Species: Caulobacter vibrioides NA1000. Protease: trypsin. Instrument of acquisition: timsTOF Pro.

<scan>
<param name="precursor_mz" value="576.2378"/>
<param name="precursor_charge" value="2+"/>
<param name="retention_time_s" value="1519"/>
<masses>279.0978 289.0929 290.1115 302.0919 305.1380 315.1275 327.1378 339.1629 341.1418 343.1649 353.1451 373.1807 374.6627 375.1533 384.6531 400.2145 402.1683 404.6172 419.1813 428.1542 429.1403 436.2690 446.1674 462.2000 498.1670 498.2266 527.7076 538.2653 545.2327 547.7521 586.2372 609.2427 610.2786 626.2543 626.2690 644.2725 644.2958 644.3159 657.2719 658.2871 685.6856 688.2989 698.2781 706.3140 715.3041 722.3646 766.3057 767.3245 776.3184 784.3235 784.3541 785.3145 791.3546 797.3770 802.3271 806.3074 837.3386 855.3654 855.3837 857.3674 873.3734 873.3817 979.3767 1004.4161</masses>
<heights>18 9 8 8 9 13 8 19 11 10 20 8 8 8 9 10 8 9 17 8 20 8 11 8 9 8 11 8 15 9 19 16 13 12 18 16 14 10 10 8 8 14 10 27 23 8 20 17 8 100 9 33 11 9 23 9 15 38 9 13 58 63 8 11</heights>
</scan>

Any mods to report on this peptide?
No modification to report.

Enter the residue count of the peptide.
It has 11 residues.

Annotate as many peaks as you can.
279.0978 (y2), 609.2427 (y6), 706.3140 (y7), 837.3386 (y8), 315.1275 (b3), 446.1674 (b4), 644.2725 (b6), 715.3041 (b7), 802.3271 (b8), 873.3734 (b9), 1004.4161 (b10), 688.2989 (y7-H2O), 428.1542 (b4-H2O), 429.1403 (b4-NH3), 626.2543 (b6-H2O), 698.2781 (b7-NH3), 784.3235 (b8-H2O), 785.3145 (b8-NH3), 855.3654 (b9-H2O)

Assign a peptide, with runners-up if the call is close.
QGEMPTASAME (prob. 99%)

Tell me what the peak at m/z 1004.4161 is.
The peak at m/z 1004.4161 is b10: the first 10 residues (QGEMPTASAM), charge 1+.